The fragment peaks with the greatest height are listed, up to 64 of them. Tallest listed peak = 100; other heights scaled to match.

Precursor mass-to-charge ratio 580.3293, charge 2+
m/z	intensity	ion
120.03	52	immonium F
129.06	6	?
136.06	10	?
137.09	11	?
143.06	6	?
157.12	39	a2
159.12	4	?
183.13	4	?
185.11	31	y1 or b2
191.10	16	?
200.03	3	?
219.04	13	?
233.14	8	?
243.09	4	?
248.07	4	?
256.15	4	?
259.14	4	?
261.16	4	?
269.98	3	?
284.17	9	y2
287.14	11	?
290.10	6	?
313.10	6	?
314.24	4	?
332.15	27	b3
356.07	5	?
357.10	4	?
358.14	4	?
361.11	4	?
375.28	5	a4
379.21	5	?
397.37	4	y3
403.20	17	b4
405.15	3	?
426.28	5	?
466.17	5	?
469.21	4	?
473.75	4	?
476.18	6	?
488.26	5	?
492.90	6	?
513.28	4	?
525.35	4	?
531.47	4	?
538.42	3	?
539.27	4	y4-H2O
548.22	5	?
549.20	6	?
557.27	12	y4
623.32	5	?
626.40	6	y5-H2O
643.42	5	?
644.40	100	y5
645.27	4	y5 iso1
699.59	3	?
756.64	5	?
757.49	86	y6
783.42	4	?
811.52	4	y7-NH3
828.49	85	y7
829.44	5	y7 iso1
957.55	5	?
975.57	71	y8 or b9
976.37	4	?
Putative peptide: ALFAISC(cam)LVR(+10)
Conf.: 99%
Modified residues: carbamidomethylation on C7 and a heavy SILAC label on R10 | Molecular formula: C46[13C]6H88N10[15N]4O13S | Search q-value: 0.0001 | Protein match: Hsp70-binding protein 1 (HSPBP1, Q9NZL4) | Position in protein: 208-217 | Taxon: Homo sapiens | Neutral mass: 1158.644 Da | Stretches of unproven order: A1-F3, V9-R10

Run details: Source species: Homo sapiens. The protease used was trypsin. Fragmentation was carried out by HCD, with Orbitrap Ascend as the instrument. The fragment scans are low resolution (about ±0.5 m/z).